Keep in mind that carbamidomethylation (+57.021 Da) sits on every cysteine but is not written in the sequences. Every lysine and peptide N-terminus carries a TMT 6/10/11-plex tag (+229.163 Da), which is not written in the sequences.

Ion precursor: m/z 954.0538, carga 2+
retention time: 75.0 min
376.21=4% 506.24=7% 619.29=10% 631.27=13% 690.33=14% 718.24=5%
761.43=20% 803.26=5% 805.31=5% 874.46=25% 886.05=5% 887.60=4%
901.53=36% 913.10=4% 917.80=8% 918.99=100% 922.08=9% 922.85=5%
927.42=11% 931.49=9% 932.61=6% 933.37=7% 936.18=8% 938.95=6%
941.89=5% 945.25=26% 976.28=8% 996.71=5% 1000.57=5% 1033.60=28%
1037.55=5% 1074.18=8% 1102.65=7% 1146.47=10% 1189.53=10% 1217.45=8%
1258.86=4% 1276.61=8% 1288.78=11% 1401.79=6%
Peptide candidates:
1. YLLAALGGNSSPSAK: near certain, 99%
Theoretical neutral mass: 1906.0930 Da; Share of listed intensity explained: 50%; Cleavages seen: 10 of 14; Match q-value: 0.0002; Cleavage: one end was not made by the enzyme
Marked peaks:
376.21=4%(y1) 506.24=7%(b2) 619.29=10%(b3) 631.27=13%(y4) 690.33=14%(b4) 718.24=5%(y5)
761.43=20%(b5) 803.26=5%(?) 805.31=5%(y6) 874.46=25%(b6) 886.05=5%(?) 887.60=4%(?)
901.53=36%(?) 913.10=4%(?) 917.80=8%(?) 918.99=100%(?) 922.08=9%(?) 922.85=5%(?)
927.42=11%(?) 931.49=9%(b7) 932.61=6%(b7 iso1) 933.37=7%(?) 936.18=8%(?) 938.95=6%(?)
941.89=5%(?) 945.25=26%(prec-H2O²⁺) 976.28=8%(y8) 996.71=5%(?) 1000.57=5%(?) 1033.60=28%(y9)
1037.55=5%(?) 1074.18=8%(?) 1102.65=7%(b9) 1146.47=10%(y10) 1189.53=10%(b10) 1217.45=8%(y11)
1258.86=4%(?) 1276.61=8%(b11) 1288.78=11%(y12) 1401.79=6%(y13)

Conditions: The sample was obtained from Mus musculus. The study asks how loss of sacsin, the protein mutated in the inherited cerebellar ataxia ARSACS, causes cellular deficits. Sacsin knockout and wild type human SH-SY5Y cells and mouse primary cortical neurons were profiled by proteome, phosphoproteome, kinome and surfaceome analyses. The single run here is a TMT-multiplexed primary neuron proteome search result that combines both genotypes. The digesting enzyme was trypsin. Ion dissociation was performed by CID. Fragment masses are of low resolution, good to about 0.5 m/z.